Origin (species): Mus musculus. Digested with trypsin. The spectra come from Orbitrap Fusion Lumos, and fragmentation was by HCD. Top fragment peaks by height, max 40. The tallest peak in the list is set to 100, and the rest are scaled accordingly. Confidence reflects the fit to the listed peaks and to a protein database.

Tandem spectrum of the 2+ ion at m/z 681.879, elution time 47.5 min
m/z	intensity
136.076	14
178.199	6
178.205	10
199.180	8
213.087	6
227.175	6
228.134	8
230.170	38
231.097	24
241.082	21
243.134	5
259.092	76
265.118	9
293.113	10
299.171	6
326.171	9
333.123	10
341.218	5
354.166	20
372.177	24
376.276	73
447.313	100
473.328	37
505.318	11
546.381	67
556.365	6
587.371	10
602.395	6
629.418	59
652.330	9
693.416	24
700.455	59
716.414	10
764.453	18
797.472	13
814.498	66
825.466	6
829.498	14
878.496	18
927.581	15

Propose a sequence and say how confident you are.
  EELLNAM[Oxidation]VAK[TMT6plex]: secure

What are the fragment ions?
- 376.276: y1 +K[TMT6plex]
- 447.313: y2 +A
- 546.381: y3 +V
- 693.416: y4 +M[Oxidation]
- 764.453: y5 +A
- 878.496: y6 +N
- 259.092: b2 +EE
- 372.177: b3 +L
- 629.418: y4-CH4SO
- 700.455: y5-CH4SO
- 814.498: y6-CH4SO
- 927.581: y7-CH4SO
- 241.082: b2-H2O
- 354.166: b3-H2O
- 652.330: b6-H2O
- 231.097: a2
- 199.180: int(LL-CO)
- 227.175: int(LL)
- 228.134: int(LN)
- 243.134: int(EL)
- 299.171: int(LNA)
- 333.123: int(NAM[Oxidation])
- 341.218: int(LLN)
- 230.170: whole tag

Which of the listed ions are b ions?
b2 and b3.

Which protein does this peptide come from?
Coronin-7 (Coro7, Q9D2V7), residues 891 to 900.

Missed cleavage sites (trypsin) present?
No.